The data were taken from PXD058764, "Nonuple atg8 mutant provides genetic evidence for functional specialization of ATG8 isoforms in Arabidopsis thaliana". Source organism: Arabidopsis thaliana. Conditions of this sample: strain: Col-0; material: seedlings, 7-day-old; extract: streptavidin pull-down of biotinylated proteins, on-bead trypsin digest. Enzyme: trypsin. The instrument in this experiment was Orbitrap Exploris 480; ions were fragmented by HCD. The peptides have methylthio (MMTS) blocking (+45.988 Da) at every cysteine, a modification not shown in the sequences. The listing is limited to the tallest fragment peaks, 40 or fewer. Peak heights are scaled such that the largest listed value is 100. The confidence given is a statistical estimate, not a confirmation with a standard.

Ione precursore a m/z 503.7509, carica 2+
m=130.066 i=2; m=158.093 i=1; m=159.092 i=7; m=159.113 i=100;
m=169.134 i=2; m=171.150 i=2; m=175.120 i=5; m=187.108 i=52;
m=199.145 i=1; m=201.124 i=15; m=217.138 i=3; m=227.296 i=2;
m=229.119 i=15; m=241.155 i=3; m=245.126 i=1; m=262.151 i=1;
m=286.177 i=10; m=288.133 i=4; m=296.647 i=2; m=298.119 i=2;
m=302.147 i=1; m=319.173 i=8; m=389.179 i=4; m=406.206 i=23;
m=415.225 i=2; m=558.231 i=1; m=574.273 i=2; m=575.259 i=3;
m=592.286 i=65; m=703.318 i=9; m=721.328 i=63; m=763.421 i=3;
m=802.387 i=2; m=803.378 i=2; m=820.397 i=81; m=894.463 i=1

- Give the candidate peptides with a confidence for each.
  SVVEWSGSR
Reliability: firm
Not ruled out: none found

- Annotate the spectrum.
  175.120 = y1+; 262.151 = y2+; 319.173 = y3+; 406.206 = y4+; 592.286 = y5+; 296.647 = y5++; 721.328 = y6+; 820.397 = y7+; 187.108 = b2+; 286.177 = b3+; 158.093 = y1-NH3+; 245.126 = y2-NH3+; 302.147 = y3-NH3+; 389.179 = y4-NH3+; 574.273 = y5-H2O+; 575.259 = y5-NH3+; 288.133 = y5-NH3++; 703.318 = y6-H2O+; 802.387 = y7-H2O+; 803.378 = y7-NH3+; 159.113 = a2+; 171.150 = VV-CO internal; 199.145 = VV internal; 201.124 = VE-CO internal; 229.119 = VE internal; 159.092 = Imm-W

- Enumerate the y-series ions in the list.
  y1, y2, y3, y4, y5, y6 and y7.

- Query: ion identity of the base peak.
  m/z 159.113 is identified as a2+, representing the first 2 residues (SV), charge 1+, minus CO.